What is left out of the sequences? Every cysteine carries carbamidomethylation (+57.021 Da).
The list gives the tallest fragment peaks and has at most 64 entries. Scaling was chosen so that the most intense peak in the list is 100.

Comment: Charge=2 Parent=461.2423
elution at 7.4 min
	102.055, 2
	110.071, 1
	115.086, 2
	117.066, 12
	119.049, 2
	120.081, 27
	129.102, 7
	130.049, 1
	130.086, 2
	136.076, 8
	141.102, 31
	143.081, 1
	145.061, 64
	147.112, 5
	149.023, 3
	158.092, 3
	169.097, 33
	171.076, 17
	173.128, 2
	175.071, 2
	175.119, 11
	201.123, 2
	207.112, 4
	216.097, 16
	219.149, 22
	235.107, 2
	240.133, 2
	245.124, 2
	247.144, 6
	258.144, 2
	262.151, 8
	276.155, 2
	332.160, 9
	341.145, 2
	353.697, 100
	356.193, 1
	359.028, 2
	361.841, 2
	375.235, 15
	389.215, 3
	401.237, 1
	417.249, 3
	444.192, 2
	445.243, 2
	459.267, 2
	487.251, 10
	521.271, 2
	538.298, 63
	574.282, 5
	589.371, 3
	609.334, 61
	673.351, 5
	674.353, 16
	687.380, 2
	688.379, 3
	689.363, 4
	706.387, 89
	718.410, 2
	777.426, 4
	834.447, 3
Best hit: SGAPAYLSR, 99%
Mods: none; Elemental formula: C40H64N12O13; Backbone bonds with an ion: 8 of 8; Protein: Lysosome membrane protein 2-B (lmpB, Q9BKJ9); Residues: 613-621; Precursor neutral mass: 920.470 Da
Peak annotations:
353.697 y6++
706.387 y6
145.061 b2
538.298 y4
609.334 y5
169.097 AP internal
141.102 AP-CO internal
216.097 b3
375.235 y3
117.066 a2
175.119 y1
332.160 PAY internal
136.076 imm. Y
262.151 y2
207.112 AY-CO internal
777.426 y7
689.363 y6-NH3
688.379 y6-H2O
834.447 y8
158.092 y1-NH3
389.215 y7++
245.124 y2-NH3
445.243 PAYL internal
240.133 APA internal
173.128 LS-CO internal
201.123 LS internal
235.107 AY internal
521.271 y4-NH3

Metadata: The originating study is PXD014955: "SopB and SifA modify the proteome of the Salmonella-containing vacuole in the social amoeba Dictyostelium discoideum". Organisms in this study: Dictyostelium discoideum and Salmonella enterica subsp. enterica serovar Typhimurium str. 14028S. Experimental condition: fraction: gel slice 3. The protease here was trypsin. Note that the data were acquired on Q Exactive with HCD fragmentation.